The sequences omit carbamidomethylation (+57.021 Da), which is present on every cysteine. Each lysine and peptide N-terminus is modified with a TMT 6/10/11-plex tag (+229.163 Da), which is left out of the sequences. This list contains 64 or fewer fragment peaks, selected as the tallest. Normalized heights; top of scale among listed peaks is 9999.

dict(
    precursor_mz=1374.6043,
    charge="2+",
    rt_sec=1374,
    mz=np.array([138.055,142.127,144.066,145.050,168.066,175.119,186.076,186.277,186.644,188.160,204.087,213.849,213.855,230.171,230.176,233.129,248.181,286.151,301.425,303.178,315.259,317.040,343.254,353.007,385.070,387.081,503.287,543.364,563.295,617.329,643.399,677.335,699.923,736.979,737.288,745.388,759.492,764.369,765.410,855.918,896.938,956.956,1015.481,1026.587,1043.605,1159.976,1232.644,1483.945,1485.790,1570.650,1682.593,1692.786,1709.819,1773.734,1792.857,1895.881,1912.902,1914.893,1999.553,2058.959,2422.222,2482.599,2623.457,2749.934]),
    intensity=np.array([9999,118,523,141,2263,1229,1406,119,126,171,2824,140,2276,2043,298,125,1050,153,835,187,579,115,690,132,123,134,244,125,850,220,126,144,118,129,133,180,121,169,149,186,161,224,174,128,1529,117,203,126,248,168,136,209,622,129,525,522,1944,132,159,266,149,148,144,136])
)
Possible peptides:
1. ICNQN[Glycan:HexNAc2Hex3Fuc1]SSNPYQR - 0.90
Modifications: an N-glycan of composition HexNAc2Hex3Fuc1 on N5
Error: +1.3 ppm
Matched intensity: 69%
Bonds covered: 9 of 11
Protein match: Laminin subunit alpha-2 (Lama2, Q60675)
Residues whose order the peaks leave open: N5-S6, P9-Y10
Peak assignments:
138.06,HexNAc fragment oxonium
144.07,HexNAc fragment oxonium
168.07,HexNAc-2H2O oxonium
175.12,y1
186.08,HexNAc-H2O oxonium
204.09,HexNAc oxonium
230.17,tag ion
286.15,y2-NH3
303.18,y2
315.26,a1
343.25,b1
503.29,b2
563.30,y4
617.33,b3
677.34,y5
745.39,b4
764.37,y6
956.96,Y1^2
1015.48,b7-H2O
1709.82,Y0
1912.90,Y1
2058.96,Y1+Fuc

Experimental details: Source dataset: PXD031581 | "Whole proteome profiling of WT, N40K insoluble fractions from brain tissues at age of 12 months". The sample comes from Mus musculus. Experimental condition: run type: fraction series; material: hippocampus; time: 12 months of age; extract: RIPA-insoluble fraction (8 M urea, 2% SDS); tmt mix: wild type and N40K transgenic; fraction: 35. Digestion of the proteins employed trypsin. Precursors were fragmented using HCD; instrument: Q Exactive HF.